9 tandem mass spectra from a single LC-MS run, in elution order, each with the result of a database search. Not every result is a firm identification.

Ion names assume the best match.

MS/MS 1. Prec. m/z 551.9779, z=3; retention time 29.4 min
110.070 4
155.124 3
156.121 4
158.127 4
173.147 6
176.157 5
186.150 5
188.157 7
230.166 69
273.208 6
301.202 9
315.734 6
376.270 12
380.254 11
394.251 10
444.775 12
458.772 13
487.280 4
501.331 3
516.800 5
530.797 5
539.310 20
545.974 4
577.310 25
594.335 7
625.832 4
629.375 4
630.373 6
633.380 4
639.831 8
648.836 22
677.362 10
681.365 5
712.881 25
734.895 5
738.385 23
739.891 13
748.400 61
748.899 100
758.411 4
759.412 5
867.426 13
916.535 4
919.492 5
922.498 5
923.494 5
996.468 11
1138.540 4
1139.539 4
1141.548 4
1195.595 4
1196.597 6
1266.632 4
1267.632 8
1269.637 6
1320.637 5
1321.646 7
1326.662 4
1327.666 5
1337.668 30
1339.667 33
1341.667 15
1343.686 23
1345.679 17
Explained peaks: 230.166 intact tag, 577.310 y2-NH3, 738.385 y4, 867.426 y5, 458.772 b4++, 376.270 y1, 996.468 y6, 394.251 b3++, 677.362 y7++, 301.202 b1, 639.831 b7++, 594.335 y2, 273.208 a1, 681.365 y3, 530.797 b6++, 487.280 b5++, 545.974 precursor-H2O+++, 916.535 b4
Sequences that fit:
  [+229.1629]-AK[+229.1629]EEGSW[+31.9898]K[+229.1629] (confidence 90%)
Modified residues: a TMT 6/10/11-plex tag on the N-terminus, a TMT 6/10/11-plex tag on K2, dioxidation on W7 and a TMT 6/10/11-plex tag on K8 | Matched intensity: 31% | From protein: Sodium/potassium-transporting ATPase subunit beta-1 (Atp1b1, P14094) | Location: 6-13 | Protein's organism: Mus musculus

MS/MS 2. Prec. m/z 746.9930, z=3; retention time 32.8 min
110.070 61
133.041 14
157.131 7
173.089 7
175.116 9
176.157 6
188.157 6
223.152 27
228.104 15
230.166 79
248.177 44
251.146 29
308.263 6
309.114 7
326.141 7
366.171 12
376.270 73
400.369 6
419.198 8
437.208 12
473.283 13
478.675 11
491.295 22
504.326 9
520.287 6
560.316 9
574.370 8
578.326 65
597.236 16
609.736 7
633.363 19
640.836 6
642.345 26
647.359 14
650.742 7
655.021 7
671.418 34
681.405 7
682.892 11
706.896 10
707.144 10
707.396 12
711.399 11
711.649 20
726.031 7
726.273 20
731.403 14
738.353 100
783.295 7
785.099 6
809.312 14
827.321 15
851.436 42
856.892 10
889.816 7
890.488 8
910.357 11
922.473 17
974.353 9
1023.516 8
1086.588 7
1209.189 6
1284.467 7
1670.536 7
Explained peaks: 738.353 y4, 230.166 intact tag, 376.270 y1, 578.326 y3, 110.070 imm(H), 851.436 y5, 251.146 b2, 223.152 a2, 491.295 y2, 726.273 b6, 922.473 y6, 597.236 b5, 827.321 b7, 809.312 b7-H2O, 133.041 imm(C(cam)), 473.283 y2-H2O, 437.208 b4, 366.171 b3, 478.675 b8-H2O++, 910.357 b8-CH4SO, 560.316 y3-H2O, 974.353 b8, 1023.516 y7, 419.198 b4-H2O, 173.089 internal-AT, 650.742 b12-NH3++
Sequences that fit:
  HLDAC[+57.0215]ETM[+15.9949]GNATAIC[+57.0215]SDK[+229.1629] (confidence 99%)
Modified residues: carbamidomethylation on C5, oxidation on M8, carbamidomethylation on C15 and a TMT 6/10/11-plex tag on K18 | Matched intensity: 63%

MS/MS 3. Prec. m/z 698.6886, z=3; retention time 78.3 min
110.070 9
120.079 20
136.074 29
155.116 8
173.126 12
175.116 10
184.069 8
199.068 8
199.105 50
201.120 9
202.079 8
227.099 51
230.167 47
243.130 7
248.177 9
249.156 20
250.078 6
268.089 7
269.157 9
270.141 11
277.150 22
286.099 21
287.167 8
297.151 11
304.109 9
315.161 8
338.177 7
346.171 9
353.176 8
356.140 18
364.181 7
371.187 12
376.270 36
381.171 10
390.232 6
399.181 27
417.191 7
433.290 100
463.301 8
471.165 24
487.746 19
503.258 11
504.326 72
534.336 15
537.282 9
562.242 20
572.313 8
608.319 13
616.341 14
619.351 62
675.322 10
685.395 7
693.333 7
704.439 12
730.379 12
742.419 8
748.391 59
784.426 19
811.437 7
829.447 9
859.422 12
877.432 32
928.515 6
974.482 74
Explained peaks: 433.290 y2, 974.482 y7, 504.326 y3, 619.351 y4, 748.391 y5, 227.099 internal-PE, 199.105 internal-PE-CO, 230.167 intact tag, 376.270 y1, 877.432 y6, 136.074 imm(Y), 399.181 b4-H2O, 471.165 internal-PEED, 277.150 internal-IY, 286.099 b3-H2O, 562.242 b5-H2O, 249.156 internal-IY-CO, 487.746 y7++, 356.140 internal-PEE, 173.126 internal-SI-CO, 730.379 y5-H2O, 859.422 y6-H2O, 675.322 b6-H2O, 304.109 b3, 346.171 internal-SIY-H2O, 201.120 internal-SI, 199.068 b2-H2O, 184.069 internal-GGS-H2O, 315.161 internal-IGGS, 202.079 internal-GGS, 417.191 b4, 364.181 internal-SIY, 693.333 b6, 390.232 internal-IYL
Sequences that fit:
  ESSIYLIGGSIPEEDAGK[+229.1629] (confidence 99%)
Modified residues: a TMT 6/10/11-plex tag on K18 | Matched intensity: 76% | From protein: Omega-amidase NIT2 (Nit2, Q9JHW2) | Location: 75-92 | Protein's organism: Mus musculus

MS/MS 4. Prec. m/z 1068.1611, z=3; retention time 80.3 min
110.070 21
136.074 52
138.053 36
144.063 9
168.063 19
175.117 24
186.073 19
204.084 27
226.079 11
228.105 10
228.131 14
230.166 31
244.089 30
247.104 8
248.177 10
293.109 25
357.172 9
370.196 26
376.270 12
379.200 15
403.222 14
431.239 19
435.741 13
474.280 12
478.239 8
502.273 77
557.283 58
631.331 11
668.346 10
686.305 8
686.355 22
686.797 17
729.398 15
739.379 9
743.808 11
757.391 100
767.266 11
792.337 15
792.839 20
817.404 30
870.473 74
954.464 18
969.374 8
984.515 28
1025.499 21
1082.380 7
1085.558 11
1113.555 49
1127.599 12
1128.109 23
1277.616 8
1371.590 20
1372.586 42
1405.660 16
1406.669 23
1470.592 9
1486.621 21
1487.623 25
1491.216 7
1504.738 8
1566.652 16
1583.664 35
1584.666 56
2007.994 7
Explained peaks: 757.391 b6, 502.273 b3, 870.473 b7, 1584.666 y13 iso1, 136.074 imm(Y), 1113.555 b9, 1372.586 y11 iso1, 1583.664 y13, 230.166 intact tag, 817.404 y6, 244.089 internal-NE, 984.515 b8, 1487.623 y12 iso1, 293.109 internal-EY, 175.117 y1, 1406.669 b11 iso1, 686.355 b5, 1486.621 y12, 1025.499 y8, 110.070 imm(H), 792.839 y13++ iso1, 1371.590 y11, 431.239 b2, 954.464 y7, 1405.660 b11, 1566.652 y13-NH3, 792.337 y13++, 729.398 a6, 403.222 y3, 228.131 internal-LN, 474.280 a3, 743.808 y12++, 1085.558 a9, 631.331 y5, 226.079 internal-NE-H2O, 668.346 b5-H2O, 739.379 b6-H2O, 357.172 internal-LNE, 686.305 y11++
Sequences that fit:
  [+229.1629]-NSAPSALNEYEVLPN[+0.9840]GC[+57.0215]EAHWEVVER picked at isotope +2 (confidence 90%)
Modified residues: a TMT 6/10/11-plex tag on the N-terminus, deamidation on N15 and carbamidomethylation on C17 | Matched intensity: 73% | From protein: TBC1 domain family member 13 (Tbc1d13, Q8R3D1) | Location: 188-213 | Protein's organism: Mus musculus

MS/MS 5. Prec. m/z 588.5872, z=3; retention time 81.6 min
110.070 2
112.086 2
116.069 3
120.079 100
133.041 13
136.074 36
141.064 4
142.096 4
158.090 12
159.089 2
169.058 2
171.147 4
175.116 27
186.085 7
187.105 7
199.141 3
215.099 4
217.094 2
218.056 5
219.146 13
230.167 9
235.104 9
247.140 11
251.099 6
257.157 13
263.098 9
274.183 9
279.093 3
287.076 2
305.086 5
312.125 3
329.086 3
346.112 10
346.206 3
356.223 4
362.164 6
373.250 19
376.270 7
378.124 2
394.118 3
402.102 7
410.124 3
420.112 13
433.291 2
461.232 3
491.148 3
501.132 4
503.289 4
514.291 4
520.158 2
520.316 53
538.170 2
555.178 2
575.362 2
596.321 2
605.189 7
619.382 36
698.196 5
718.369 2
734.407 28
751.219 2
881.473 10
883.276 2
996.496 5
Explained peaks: 120.079 imm(F), 520.316 y4, 136.074 imm(Y), 619.382 y5, 734.407 y6, 175.116 y1, 373.250 y3, 219.146 internal-VF-CO, 257.157 y2-NH3, 420.112 internal-C[+57.0215]GSD, 133.041 imm(C(cam)), 158.090 a2, 247.140 internal-VF, 346.112 b3, 881.473 y7, 235.104 internal-DF-CO, 263.098 internal-DF, 274.183 y2, 186.085 b2, 605.189 b6, 187.105 internal-DV-CO, 362.164 internal-FDV, 251.099 internal-DY-CO, 996.496 y8, 305.086 internal-C[+57.0215]GS, 218.056 internal-C[+57.0215]G, 215.099 internal-DV, 171.147 internal-VV-CO, 503.289 y4-NH3, 356.223 y3-NH3, 461.232 internal-DVFV, 329.086 b3-NH3, 394.118 internal-DYD, 346.206 internal-VFV, 279.093 internal-DY, 199.141 internal-VV, 751.219 b7-NH3, 287.076 internal-C[+57.0215]GS-H2O, 112.086 imm(R-NH3), 378.124 internal-DFD, 883.276 b8, 169.058 b2-NH3
Sequences that fit:
  NAC[+57.0215]GSDYDFDVFVVR (confidence 99%)
Modified residues: carbamidomethylation on C3 | Matched intensity: 87% | From protein: NADH dehydrogenase [ubiquinone] flavoprotein 1, mitochondrial (Ndufv1, Q91YT0) | Location: 185-199 | Protein's organism: Mus musculus

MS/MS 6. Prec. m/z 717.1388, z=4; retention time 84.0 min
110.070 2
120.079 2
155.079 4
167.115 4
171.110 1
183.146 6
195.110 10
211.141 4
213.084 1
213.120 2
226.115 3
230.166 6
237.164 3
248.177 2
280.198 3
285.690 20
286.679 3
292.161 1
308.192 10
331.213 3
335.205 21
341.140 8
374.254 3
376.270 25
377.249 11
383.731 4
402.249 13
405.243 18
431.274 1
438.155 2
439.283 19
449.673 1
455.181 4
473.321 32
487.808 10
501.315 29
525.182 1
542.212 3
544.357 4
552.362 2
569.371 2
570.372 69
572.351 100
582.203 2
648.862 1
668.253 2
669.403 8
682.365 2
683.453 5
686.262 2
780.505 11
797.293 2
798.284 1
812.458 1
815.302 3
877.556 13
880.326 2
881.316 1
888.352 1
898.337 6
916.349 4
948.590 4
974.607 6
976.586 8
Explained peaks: 572.351 b4, 570.372 y3, 473.321 y2, 501.315 b3, 376.270 y1, 285.690 y3++, 439.283 y6++, 405.243 internal-PPPL, 402.249 b2, 877.556 y6, 780.505 y5, 195.110 internal-PP, 308.192 internal-PPL, 487.808 y7++, 976.586 b8, 669.403 b5, 974.607 y7, 230.166 intact tag, 183.146 internal-PL-CO, 683.453 y4, 155.079 internal-PG, 455.181 internal-PGANN[+0.9840], 167.115 internal-PP-CO, 211.141 internal-PL, 948.590 a8, 544.357 a4, 226.115 internal-PGA, 331.213 b1, 542.212 internal-PGANN[+0.9840]S, 237.164 y2++, 374.254 a2, 552.362 y3-H2O, 292.161 internal-PPP, 171.110 internal-AV
Sequences that fit:
  [+229.1629]-TAVAPPPLPGANN[+0.9840]SGSETPPPLPPK[+229.1629] (confidence 45%)
  [+229.1629]-TAVAPPPLPGAN[+0.9840]NSGSETPPPLPPK[+229.1629] (confidence 45%)
From protein: WAS/WASL-interacting protein family member 3 (Wipf3, P0C7L0) | Location: 321-345 | Protein's organism: Mus musculus

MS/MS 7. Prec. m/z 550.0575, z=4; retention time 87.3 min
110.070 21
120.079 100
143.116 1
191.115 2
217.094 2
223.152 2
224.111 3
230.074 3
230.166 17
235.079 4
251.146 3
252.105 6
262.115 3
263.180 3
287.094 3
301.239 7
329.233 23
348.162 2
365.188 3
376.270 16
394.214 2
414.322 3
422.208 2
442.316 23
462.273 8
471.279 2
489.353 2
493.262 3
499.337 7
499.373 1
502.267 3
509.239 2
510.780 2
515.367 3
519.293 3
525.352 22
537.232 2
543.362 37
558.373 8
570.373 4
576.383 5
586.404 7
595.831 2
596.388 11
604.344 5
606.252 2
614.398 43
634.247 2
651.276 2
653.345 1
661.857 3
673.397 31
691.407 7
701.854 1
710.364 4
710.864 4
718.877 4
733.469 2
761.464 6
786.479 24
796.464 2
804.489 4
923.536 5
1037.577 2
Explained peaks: none
Sequences that fit: not identified

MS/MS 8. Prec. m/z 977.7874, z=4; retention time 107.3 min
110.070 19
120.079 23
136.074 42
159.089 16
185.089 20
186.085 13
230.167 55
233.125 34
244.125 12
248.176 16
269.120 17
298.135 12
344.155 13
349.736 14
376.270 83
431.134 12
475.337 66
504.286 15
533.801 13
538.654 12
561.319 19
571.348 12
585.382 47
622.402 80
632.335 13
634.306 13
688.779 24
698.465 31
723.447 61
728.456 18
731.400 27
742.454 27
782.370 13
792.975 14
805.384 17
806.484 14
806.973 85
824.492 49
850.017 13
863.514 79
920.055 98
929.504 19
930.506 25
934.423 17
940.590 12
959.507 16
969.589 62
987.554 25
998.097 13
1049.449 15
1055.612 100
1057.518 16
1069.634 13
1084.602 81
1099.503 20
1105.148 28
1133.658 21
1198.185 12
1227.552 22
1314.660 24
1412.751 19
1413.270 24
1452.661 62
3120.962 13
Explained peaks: 1055.612 b15++, 920.055 b12++, 806.973 b10++, 376.270 y1, 1084.602 y7, 622.402 y3, 863.514 b11++, 475.337 y2, 969.589 b13++, 723.447 y4, 230.167 intact tag, 824.492 y5, 585.382 b3, 136.074 imm(Y), 698.465 b4, 1105.148 b16++, 742.454 b9++, 987.554 y6, 1314.660 y9, 120.079 imm(F), 1133.658 b17++, 349.736 b4++, 806.484 y5-H2O, 1069.634 b7, 998.097 b14++, 533.801 y7-H2O++, 186.085 internal-GQ, 940.590 b6
Sequences that fit:
  [+229.1629]-KNIILEEGK[+229.1629]EILVGDVGQTVDDPYTTFVK[+229.1629] (confidence 90%)
  K[+229.1629]NIILEEGK[+229.1629]EILVGDVGQTVDDPYTTFVK[+229.1629] (confidence 5%)
Modified residues: a TMT 6/10/11-plex tag on the N-terminus, a TMT 6/10/11-plex tag on K9 and a TMT 6/10/11-plex tag on K29 | Matched intensity: 66% | From protein: Cofilin-1 (Cfl1, P18760) | Location: 45-73 | Protein's organism: Mus musculus

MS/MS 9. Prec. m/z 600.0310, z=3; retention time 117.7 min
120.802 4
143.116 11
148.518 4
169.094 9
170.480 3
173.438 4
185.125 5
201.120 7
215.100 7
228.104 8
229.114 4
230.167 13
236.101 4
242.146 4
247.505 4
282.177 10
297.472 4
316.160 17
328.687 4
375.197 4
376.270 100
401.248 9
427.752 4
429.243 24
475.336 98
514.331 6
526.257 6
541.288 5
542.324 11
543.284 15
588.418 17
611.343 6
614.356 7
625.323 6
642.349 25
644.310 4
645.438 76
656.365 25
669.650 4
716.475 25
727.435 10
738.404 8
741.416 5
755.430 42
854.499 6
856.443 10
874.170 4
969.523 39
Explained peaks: 376.270 y1, 475.336 y2, 645.438 y4, 755.430 b7, 969.523 b9, 716.475 y5, 642.349 internal-PAFLNV, 656.365 b6, 429.243 b4, 588.418 y3, 316.160 internal-PAF, 543.284 internal-PAFLN, 230.167 intact tag, 542.324 b5, 282.177 b3, 727.435 a7, 401.248 a4, 169.094 internal-PA, 738.404 b7-NH3, 201.120 internal-DI-CO, 215.100 internal-VD, 514.331 a5, 854.499 b8, 185.125 internal-IA, 242.146 internal-IAG, 229.114 internal-DI, 375.197 internal-FLN
Sequences that fit:
  IPAFLNVVDIAGLVK[+229.1629] (confidence 98%)
Modified residues: a TMT 6/10/11-plex tag on K15 | Matched intensity: 85% | From protein: Obg-like ATPase 1 (Ola1, Q9CZ30) | Location: 84-98 | Protein's organism: Mus musculus

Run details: The biological material was derived from Mus musculus. Proteolysis was carried out with trypsin. Peptides were fragmented with HCD and the spectra were recorded on Orbitrap Exploris 240.